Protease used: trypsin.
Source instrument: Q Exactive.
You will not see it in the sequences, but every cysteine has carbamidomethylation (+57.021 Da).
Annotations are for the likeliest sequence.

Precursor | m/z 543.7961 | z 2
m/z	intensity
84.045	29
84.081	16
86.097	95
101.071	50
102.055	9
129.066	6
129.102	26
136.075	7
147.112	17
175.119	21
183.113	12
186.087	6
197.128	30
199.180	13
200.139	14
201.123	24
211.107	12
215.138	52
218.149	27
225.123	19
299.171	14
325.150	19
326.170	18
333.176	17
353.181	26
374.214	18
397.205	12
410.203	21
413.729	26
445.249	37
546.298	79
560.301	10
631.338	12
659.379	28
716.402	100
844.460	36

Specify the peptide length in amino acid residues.
Its length is 10 residues.

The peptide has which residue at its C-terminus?
R (arginine).

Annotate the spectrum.
175.119 (y_1 +R), 374.214 (y_3 +AQ), 445.249 (y_4 +A), 546.298 (y_5 +T), 659.379 (y_6 +L), 716.402 (y_7 +G), 844.460 (y_8 +Q), 413.729 (y_8-H2O 2+), 225.123 (b_2-H2O), 353.181 (b_3-H2O), 410.203 (b_4-H2O), 102.055 (a_1), 215.138 (a_2), 186.087 (internal QG), 299.171 (internal LQG), 84.045 (immonium E-H2O), 86.097 (immonium L/I), 101.071 (immonium Q)

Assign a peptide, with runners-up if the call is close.
ELQGLTAAQR [confident, 99%]

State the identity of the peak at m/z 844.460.
The annotation at m/z 844.460 is y_8, which stands for the last 8 residues (QGLTAAQR), charge 1+.